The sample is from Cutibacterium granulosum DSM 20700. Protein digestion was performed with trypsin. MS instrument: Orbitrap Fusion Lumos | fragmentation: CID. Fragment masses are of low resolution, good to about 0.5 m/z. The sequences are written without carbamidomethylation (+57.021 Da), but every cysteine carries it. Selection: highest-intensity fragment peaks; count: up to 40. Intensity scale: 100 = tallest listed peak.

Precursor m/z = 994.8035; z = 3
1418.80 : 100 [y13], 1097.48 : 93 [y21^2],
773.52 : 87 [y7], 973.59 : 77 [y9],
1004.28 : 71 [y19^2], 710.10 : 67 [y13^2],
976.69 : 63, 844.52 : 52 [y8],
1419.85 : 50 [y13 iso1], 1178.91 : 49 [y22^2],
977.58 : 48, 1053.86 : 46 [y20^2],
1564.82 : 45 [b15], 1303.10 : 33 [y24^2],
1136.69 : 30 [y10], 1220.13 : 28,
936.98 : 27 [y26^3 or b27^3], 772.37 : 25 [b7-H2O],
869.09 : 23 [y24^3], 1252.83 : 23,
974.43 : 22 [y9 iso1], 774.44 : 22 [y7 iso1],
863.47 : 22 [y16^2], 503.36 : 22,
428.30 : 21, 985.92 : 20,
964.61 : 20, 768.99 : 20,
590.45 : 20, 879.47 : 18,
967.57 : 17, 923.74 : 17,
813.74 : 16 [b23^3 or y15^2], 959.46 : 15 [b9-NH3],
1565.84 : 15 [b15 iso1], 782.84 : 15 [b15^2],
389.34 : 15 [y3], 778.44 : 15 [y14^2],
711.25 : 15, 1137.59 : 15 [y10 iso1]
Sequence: SSGFTM(ox)YSVSGHVAHPGQYEAPMGVTLR (99%)
Modifications: oxidation on M6
Molecular formula: C130H196N36O41S2
Precursor mass error: +2.9 ppm
Matched intensity: 75%
Bonds covered: 13 of 27
Source protein: NADH-quinone oxidoreductase subunit F (H641_05903, U1FA80)
Neutral mass: 2981.389 Da
Order not shown by the fragments: S1-F4, T5-M6, S10-H12, V13-A14, P16-Q18, P22-V25, T26-R28